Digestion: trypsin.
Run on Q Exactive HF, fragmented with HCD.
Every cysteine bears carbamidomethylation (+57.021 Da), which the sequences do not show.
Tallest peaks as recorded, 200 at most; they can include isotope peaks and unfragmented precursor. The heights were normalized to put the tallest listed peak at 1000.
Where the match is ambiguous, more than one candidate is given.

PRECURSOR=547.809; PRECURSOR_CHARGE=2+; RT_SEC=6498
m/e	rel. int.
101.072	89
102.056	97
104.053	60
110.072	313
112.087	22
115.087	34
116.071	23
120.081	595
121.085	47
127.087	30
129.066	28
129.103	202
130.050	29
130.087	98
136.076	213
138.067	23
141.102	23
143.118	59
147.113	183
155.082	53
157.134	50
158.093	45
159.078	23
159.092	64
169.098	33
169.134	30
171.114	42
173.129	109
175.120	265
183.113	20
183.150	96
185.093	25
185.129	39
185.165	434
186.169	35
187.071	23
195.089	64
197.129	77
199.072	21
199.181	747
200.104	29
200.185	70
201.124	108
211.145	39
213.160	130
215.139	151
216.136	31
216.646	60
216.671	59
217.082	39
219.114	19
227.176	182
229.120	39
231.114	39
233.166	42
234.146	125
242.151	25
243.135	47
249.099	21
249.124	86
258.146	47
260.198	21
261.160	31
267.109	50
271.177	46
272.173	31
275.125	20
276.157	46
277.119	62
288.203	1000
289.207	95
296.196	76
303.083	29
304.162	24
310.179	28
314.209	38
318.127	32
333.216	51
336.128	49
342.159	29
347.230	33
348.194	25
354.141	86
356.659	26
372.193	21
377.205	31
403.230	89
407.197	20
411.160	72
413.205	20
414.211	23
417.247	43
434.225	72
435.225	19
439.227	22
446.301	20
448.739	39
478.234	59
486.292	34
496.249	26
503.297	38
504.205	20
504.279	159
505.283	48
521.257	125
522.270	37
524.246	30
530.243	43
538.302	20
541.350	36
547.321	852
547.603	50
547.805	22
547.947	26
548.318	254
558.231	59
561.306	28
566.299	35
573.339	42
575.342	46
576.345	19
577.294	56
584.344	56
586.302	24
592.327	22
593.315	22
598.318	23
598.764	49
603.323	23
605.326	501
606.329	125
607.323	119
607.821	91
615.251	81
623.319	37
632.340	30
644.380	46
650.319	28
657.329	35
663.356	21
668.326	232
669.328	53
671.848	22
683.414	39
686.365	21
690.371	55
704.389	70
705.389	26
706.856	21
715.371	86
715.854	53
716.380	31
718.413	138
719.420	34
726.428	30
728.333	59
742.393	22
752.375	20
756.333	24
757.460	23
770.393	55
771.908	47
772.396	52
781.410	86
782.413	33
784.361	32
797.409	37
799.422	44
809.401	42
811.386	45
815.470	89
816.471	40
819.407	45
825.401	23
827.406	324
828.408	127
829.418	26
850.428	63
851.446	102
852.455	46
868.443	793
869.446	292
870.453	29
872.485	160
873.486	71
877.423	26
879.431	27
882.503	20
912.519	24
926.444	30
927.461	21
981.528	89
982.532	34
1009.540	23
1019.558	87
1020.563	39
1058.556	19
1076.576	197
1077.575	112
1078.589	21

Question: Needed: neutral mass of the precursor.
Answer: 1093.603 Da, which is the difference m/z − 1.00728 multiplied by 2.

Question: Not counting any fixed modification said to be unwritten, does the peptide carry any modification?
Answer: No modifications to list.

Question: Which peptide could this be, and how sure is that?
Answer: IISIFSGTEK
Probability correct: 99%
Other contenders: -

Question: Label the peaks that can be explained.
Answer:
m/z 147.113: y1 +K
m/z 276.157: y2 +E
m/z 377.205: y3 +T
m/z 434.225: y4 +G
m/z 521.257: y5 +S
m/z 668.326: y6 +F
m/z 781.410: y7 +I
m/z 868.443: y8 +S
m/z 981.528: y9 +I
m/z 227.176: b2 +II
m/z 314.209: b3 +S
m/z 718.413: b7
m/z 129.103: y1-H2O
m/z 130.087: y1-NH3
m/z 258.146: y2-H2O
m/z 650.319: y6-H2O
m/z 850.428: y8-H2O
m/z 296.196: b3-H2O
m/z 199.181: a2
m/z 348.194: internal SIF
m/z 435.225: internal SIFS
m/z 102.056: E immonium
m/z 120.081: F immonium
m/z 121.085: F immonium M+1
m/z 200.185: a2 M+1
m/z 669.328: y6 M+1
m/z 719.420: b7 M+1
m/z 782.413: y7 M+1
m/z 869.446: y8 M+1
m/z 870.453: y8 M+2
m/z 982.532: y9 M+1
Likely co-fragmented peptide: VLSEHGFGPITTDIR (3+), giving y1 175.120, b2 213.160, y2 288.203, y3 403.230, y4 504.279, b5 566.299, y5 605.326, b6 623.319, y7 815.470, b8 827.406, y8 872.485, y9 1019.558, y10 1076.576